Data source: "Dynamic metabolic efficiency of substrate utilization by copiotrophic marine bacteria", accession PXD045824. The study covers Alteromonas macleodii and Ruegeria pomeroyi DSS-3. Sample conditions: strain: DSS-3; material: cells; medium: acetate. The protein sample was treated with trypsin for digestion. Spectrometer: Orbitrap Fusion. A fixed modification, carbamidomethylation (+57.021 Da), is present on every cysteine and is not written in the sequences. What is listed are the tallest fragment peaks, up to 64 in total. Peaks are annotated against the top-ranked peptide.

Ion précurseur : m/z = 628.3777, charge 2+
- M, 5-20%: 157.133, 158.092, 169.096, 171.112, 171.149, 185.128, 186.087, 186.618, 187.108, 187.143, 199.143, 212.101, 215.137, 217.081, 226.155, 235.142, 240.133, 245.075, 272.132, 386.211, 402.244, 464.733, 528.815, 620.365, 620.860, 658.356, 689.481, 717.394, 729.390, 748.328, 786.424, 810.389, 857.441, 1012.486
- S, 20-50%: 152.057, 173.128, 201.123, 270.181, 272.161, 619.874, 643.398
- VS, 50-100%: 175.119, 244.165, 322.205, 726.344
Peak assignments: 157.133 internal IA-CO, 158.092 y1-NH3, 173.128 a2, 175.119 y1, 185.128 internal IA, 201.123 b2, 226.155 internal KP, 244.165 a3, 272.161 b3, 322.205 y5^2+, 643.398 y5
Putative peptide: SIALLDKPSRR, 90%
Elemental formula: C54H98N18O16
Explained intensity: 46%
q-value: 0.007